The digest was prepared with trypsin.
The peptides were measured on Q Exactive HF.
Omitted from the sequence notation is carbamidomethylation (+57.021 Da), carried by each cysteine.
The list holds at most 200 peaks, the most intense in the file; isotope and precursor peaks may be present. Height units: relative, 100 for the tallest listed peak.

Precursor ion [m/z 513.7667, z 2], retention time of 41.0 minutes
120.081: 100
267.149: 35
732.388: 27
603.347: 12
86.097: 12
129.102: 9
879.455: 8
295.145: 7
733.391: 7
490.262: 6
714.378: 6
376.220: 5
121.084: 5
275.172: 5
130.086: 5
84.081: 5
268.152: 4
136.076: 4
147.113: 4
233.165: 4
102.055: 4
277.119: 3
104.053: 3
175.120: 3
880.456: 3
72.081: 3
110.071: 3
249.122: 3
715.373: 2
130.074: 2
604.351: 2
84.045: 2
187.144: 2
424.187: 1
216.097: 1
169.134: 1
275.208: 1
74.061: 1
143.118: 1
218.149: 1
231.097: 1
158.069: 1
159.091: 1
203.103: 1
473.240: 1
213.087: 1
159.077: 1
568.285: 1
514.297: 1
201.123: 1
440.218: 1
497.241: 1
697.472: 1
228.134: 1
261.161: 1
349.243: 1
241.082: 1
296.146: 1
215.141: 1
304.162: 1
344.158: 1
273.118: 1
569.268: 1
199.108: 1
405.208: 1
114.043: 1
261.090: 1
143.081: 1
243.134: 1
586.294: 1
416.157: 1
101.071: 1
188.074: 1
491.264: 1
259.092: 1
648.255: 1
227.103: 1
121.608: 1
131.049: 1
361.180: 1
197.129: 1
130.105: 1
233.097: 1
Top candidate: FFELNTGAK, 0.99
Modifications: none; Calculated monoisotopic mass: 1025.5182 Da; Cleavages seen: 8 of 8; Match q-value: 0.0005; Observed mass: 1025.519 Da; Order not shown by the fragments: none
What each peak is: 74.06: immonium T, 84.05: immonium E-H2O, 84.08: immonium K-NH3, 86.10: immonium L/I, 102.06: immonium E, 120.08: immonium F, 121.08: immonium F M+1, 129.10: y1-H2O, 130.09: y1-NH3, 130.11: y1-H2O M+1, 147.11: y1, 159.08: TG internal, 201.12: y2-NH3, 215.14: EL-CO internal, 216.10: NT internal, 218.15: y2, 228.13: LN internal, 243.13: EL internal, 249.12: FE-CO internal, 267.15: a2, 268.15: a2 M+1, 273.12: NTG internal, 275.17: y3, 277.12: FE internal, 295.15: b2, 296.15: b2 M+1, 344.16: NTGA internal, 376.22: y4, 424.19: b3, 473.24: y5-NH3, 490.26: y5, 491.26: y5 M+1, 603.35: y6, 604.35: y6 M+1, 714.38: y7-H2O, 732.39: y7, 733.39: y7 M+1, 879.46: y8, 880.46: y8 M+1